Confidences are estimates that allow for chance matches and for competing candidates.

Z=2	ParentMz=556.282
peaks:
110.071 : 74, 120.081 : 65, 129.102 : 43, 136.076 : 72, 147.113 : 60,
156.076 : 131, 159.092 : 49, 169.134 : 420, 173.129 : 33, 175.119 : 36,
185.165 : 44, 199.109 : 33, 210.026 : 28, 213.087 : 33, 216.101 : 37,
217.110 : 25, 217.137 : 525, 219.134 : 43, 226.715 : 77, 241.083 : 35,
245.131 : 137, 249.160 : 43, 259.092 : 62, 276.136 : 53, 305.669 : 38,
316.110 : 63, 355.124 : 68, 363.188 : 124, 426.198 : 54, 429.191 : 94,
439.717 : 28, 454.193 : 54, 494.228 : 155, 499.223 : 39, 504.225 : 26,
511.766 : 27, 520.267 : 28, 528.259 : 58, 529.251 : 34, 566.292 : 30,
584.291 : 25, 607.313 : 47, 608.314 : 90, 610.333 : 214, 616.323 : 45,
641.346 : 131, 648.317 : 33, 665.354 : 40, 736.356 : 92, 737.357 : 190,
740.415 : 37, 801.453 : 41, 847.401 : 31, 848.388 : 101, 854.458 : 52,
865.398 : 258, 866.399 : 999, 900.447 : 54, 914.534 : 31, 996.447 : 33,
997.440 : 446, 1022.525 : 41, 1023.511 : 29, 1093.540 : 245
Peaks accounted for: y1 +H 156.076; y2 +C[Carbamidomethyl] 316.110; y3 +I 429.191; y4 +V 528.259; y5 +L 641.346; y6 +V 740.415; y7 +N 854.458; b2-NH3 241.083; b3-NH3 355.124; b4-NH3 454.193; b5-H2O 566.292; b6-H2O 665.354; imm. H 110.071
Matches:
1. QENVLVIC[Carbamidomethyl]H	90%
PTMs: carbamidomethylation on C8
Elemental formula: C47H78N14O15S
Theoretical neutral mass: 1110.5492 Da
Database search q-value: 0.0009
Peptide ends: one end was not made by the enzyme
Residues the ladder does not order: Q1-E2

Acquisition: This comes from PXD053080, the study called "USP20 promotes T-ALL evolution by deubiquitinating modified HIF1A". The biological material was derived from Homo sapiens. Experimental condition: material: cell lysate immunoprecipitate; genotype: USP20-Flag overexpression; treatment: anti-Flag (USP20-Flag) pull-down. The protein sample was treated with trypsin for digestion. For these measurements the instrument was Orbitrap Exploris 480. Fragment m/z values are singly charged equivalents where a charge could be assigned, and as recorded otherwise.